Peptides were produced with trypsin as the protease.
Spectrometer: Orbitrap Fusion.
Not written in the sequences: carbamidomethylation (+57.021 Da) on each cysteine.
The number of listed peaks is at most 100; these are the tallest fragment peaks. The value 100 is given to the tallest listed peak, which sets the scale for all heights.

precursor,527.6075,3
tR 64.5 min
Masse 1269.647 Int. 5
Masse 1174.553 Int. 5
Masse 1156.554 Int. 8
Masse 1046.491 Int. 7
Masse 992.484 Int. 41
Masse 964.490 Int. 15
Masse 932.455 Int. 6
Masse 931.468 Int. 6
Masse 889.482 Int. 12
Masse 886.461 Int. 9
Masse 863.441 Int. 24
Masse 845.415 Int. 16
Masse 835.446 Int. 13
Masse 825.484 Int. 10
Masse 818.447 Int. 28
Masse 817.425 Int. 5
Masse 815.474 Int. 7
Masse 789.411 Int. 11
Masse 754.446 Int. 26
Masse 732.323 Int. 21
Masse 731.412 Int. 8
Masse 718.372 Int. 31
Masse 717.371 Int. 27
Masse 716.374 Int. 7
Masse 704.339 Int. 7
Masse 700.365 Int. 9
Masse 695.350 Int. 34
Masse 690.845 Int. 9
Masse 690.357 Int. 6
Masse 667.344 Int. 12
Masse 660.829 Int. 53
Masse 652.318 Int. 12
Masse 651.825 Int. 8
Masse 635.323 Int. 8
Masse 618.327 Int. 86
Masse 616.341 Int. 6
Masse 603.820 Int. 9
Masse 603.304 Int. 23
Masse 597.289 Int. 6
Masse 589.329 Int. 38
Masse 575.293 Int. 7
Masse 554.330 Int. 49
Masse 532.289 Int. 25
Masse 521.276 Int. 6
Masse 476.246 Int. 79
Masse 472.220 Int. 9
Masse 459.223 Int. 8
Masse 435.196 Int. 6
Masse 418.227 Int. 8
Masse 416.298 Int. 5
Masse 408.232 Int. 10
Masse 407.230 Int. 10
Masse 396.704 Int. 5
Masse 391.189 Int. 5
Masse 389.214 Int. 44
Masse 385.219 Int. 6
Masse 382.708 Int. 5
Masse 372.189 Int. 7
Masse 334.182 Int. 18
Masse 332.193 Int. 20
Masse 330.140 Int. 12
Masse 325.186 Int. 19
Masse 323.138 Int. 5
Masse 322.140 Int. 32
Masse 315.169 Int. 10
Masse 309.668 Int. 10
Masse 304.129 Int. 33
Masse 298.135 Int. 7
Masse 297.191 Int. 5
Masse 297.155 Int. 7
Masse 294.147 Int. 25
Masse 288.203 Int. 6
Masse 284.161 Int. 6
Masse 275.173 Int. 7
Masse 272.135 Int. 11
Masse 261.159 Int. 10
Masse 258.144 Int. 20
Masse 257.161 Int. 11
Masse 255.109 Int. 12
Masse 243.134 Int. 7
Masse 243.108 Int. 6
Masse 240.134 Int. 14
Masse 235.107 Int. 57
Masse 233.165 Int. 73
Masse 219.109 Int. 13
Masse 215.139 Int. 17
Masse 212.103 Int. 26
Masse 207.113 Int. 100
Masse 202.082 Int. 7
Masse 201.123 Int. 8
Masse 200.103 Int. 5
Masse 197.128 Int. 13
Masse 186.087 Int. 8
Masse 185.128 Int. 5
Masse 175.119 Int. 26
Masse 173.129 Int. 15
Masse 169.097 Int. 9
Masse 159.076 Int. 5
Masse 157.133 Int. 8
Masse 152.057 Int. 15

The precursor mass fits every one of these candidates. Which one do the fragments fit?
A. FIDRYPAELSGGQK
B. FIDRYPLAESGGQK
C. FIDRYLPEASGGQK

A, FIDRYPAELSGGQK.

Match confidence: 99%
Annotation: y2 = 275.173, y3 = 332.193, y4 = 389.214, y5 = 476.246, y6 = 589.329, y7 = 718.372, y8 = 789.411, y9 = 886.461, y12^2+ = 660.829, y13^2+ = 717.371, b2 = 261.159, b4 = 532.289, b5 = 695.350, b6^2+ = 396.704, b7 = 863.441, b8 = 992.484, y2-H2O = 257.161, y2-NH3 = 258.144, y3-NH3 = 315.169, y4-NH3 = 372.189, y5-NH3 = 459.223, y7-H2O = 700.365, y12-H2O^2+ = 651.825, y12-NH3^2+ = 652.318, a2 = 233.165, a7 = 835.446, a8 = 964.490, internal SGG = 202.082, internal GGQ = 243.108, internal SGGQ = 330.140, internal IDR = 385.219, internal DRY = 435.196